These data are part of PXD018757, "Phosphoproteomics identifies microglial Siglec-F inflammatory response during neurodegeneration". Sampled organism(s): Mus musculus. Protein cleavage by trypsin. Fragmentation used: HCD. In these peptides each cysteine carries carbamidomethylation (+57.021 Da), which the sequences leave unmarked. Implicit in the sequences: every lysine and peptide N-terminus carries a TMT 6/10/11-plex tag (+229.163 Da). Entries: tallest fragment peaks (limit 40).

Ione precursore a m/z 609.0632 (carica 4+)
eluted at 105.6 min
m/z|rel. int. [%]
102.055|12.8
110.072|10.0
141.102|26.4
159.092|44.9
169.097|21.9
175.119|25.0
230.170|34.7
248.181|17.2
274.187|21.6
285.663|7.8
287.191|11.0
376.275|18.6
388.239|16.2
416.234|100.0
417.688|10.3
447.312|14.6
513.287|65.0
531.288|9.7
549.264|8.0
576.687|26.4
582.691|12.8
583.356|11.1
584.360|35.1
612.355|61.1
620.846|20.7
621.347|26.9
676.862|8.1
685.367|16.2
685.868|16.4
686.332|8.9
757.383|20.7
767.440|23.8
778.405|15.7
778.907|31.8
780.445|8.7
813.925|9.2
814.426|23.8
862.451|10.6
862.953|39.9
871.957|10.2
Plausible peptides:
  GEPVPAWEGKS(ph)PEQEVR - 99%
Chemical formula: C99[13C]8H168N25[15N]2O35P | Calculated mass: 2432.2143 Da | Precursor mass error: +3.9 ppm | Matched intensity: 69% | Cleavages seen: 9 of 16 | Source protein: Microtubule-associated protein 1A (Map1a, Q9QYR6) | Location: 1638-1654 | Precursor neutral mass: 2432.224 Da | Order taken from the database: P5-A6, W7-S11, P12-E13, Q14-E15
Identified fragments:
102.055,imm(E)
141.102,internal PA-CO
159.092,imm(W)
169.097,internal PA
175.119,y(1)
230.170,whole tag
274.187,y(2)
287.191,b(1)
388.239,a(2)
416.234,b(2)
513.287,b(3)
531.288,y(4)
584.360,a(4)
612.355,b(4)
620.846,y(9)-H3PO4²⁺
621.347,y(9)-H3PO4²⁺+i
685.367,y(10)-H3PO4²⁺
685.868,y(10)-H3PO4²⁺+i
757.383,y(6)
778.405,y(11)-H3PO4²⁺
780.445,b(6)
813.925,y(12)-H3PO4²⁺
862.451,y(13)-H3PO4²⁺